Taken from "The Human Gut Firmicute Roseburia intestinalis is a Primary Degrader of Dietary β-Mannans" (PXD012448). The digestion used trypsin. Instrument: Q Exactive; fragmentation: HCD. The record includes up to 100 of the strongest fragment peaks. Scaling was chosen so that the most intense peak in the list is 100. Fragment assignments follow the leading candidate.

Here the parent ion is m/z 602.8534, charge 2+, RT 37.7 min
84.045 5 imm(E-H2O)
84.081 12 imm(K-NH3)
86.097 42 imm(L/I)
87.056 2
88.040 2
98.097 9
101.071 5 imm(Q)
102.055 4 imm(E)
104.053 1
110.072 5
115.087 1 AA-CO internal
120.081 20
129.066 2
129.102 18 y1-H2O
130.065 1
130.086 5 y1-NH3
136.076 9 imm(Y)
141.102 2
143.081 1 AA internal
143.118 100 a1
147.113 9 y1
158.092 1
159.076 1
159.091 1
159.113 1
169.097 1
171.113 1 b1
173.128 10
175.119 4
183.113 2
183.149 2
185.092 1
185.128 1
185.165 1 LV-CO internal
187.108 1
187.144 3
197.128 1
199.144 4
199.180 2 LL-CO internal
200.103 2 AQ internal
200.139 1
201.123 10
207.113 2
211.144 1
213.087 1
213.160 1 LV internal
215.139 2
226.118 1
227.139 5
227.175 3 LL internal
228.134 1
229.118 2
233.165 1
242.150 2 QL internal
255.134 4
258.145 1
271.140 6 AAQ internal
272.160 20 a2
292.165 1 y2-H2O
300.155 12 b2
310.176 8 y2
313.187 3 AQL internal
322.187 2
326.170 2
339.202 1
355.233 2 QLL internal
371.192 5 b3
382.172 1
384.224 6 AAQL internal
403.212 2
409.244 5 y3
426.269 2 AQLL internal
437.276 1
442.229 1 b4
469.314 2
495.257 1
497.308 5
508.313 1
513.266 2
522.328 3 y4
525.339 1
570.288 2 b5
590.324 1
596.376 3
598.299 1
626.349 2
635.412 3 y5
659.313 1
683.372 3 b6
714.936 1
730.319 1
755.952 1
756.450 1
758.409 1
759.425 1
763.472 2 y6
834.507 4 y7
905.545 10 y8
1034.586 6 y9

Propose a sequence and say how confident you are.
#1 [+57.0215]-IEAAQLLVYK | 90%

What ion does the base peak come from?
The peak at m/z 143.118 is the ion a1, which here means the first residue (I), charge 1+, minus CO.

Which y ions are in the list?
y1, y2, y3, y4, y5, y6, y7, y8 and y9.

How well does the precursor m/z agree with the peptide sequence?
Taking 602.8504 as the calculated m/z, the error equals +4.9 ppm.